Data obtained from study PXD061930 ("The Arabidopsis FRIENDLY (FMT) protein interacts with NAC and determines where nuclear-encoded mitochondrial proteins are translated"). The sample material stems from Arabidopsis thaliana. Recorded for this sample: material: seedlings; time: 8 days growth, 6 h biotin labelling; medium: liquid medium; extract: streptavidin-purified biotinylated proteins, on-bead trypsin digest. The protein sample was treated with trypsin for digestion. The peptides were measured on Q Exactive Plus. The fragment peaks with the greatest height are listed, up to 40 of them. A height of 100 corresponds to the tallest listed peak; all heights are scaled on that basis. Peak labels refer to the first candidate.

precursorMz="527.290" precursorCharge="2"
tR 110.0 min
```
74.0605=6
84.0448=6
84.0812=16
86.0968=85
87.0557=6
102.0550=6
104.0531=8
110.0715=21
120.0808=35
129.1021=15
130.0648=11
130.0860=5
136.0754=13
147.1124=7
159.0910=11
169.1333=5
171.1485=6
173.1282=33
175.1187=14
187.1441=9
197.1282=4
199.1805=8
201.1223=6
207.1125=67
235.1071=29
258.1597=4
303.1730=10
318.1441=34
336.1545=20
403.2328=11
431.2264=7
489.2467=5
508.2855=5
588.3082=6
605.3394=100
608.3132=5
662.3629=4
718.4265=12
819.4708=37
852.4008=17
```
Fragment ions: 74.06: imm T, 86.10: imm L/I, 120.08: imm F, 136.08: imm Y, 175.12: y1, 207.11: a2, 235.11: b2, 303.17: y5++, 318.14: b3-H2O, 336.15: b3, 431.23: b4-H2O, 508.29: y4, 588.31: y5-NH3, 605.34: y5, 718.43: y6, 819.47: y7
Candidates, best first:
1) SFTLPGLYR | 99%
PTMs: none; Chemical formula: C50H76N12O13; Residues the ladder does not order: S1-F2, G6-Y8